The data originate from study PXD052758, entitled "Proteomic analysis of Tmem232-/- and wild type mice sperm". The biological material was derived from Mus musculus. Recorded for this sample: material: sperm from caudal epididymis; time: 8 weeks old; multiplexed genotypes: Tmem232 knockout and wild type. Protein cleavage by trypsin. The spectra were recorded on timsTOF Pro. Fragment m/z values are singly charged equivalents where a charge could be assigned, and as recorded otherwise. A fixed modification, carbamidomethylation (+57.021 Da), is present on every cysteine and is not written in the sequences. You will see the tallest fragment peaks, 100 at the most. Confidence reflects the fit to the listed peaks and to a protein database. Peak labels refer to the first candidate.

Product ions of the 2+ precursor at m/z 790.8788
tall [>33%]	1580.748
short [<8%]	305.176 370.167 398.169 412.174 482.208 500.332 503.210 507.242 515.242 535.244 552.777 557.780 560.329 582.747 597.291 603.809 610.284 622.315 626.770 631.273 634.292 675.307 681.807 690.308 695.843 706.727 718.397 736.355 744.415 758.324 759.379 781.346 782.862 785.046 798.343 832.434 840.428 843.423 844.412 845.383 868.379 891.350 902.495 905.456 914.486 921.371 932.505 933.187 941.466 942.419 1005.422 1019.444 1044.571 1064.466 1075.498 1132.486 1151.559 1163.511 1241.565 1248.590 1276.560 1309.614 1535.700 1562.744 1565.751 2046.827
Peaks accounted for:
y3 +TGK	305.176
y7	736.355
y12	1309.614
b7	845.383
b8 +C	1005.422
b8 2+	503.210
b11 +SAL	1276.560
Matches:
  RDCLTQACSALTGK (good)
Modified residues: only the fixed ones | Calculated mass: 1579.7447 Da | Mass error: -1.0 ppm | Matched intensity: 5% | Cleavages seen: 4 of 13 | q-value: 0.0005 | Protein match: ADP-ribosylation factor-related protein 1 (Arfrp1, Q8BXL7) | Location: 161-174 | Observed mass: 1579.743 Da